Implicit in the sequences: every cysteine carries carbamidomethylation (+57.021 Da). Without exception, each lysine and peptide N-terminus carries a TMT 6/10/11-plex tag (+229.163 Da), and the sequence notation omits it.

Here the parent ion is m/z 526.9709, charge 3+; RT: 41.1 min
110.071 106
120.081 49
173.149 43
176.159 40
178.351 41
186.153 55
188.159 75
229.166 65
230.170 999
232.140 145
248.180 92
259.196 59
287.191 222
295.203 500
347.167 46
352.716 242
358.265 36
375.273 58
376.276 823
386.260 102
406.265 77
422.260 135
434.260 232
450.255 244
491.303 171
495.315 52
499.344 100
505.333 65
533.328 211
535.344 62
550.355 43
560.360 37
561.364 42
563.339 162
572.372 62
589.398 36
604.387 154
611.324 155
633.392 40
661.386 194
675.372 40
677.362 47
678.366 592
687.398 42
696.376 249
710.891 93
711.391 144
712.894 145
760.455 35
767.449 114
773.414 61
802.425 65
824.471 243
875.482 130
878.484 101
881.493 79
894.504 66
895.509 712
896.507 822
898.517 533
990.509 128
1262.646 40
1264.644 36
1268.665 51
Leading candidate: GFVQVDDGRK 0.99
Modifications: only the fixed ones; Formula: C64[13C]8H117N17[15N]2O20; Theoretical neutral mass: 1577.8931 Da; Precursor mass error: -1.4 ppm; Share of listed intensity explained: 40%; Bond coverage: 8 of 9; Observed mass: 1577.891 Da
What each peak is:
- immonium F, 120.081
- tag ion, 230.170
- a1, 259.196
- b1, 287.191
- y3++, 295.203
- y4++, 352.716
- y1-H2O, 358.265
- y1, 376.276
- a2, 406.265
- b2, 434.260
- a3, 505.333
- b3, 533.328
- y3-NH3, 572.372
- y3, 589.398
- a4, 633.392
- b4, 661.386
- y4-NH3, 687.398
- b5, 760.455
- y5-NH3, 802.425
- b6, 875.482
- b7, 990.509

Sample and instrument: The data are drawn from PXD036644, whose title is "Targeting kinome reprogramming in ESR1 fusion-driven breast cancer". The study covers Homo sapiens and Mus musculus. The study profiles proteome, phosphoproteome and enriched kinome of estrogen receptor-positive breast cancer patient-derived xenograft tumors, including ESR1 fusion-driven models, to find kinase reprogramming that could be targeted. Tumors were compared in multiplexed TMT experiments with deep fractionation and by targeted kinobead assays. The sample: material: patient-derived xenograft tumor; clinical group: ER-positive breast cancer; fraction: 04. Proteins were cut into peptides with trypsin. Measured on LTQ Orbitrap (HCD).